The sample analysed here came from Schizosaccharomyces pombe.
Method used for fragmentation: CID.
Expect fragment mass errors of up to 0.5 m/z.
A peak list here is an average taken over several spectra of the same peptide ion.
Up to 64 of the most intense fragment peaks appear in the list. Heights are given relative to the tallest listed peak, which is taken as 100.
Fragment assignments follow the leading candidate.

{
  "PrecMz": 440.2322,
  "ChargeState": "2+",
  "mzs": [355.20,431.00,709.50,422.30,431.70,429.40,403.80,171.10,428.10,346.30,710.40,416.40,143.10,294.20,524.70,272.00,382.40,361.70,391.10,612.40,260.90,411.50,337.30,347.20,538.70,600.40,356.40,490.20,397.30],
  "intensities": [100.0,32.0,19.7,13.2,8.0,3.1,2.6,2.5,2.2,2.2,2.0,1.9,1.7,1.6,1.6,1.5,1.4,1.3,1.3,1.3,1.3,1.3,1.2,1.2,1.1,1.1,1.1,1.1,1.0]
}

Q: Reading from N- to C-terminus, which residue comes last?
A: Lysine (K).

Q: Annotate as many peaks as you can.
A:
171.10  b2
346.30  y6-H2O^2+
355.20  b4
356.40  b4 isotope
431.00  precursor-H2O^2+
709.50  y6
710.40  y6 isotope

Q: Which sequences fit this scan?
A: GIPSTYNK
Match confidence: 95%
Runners-up: -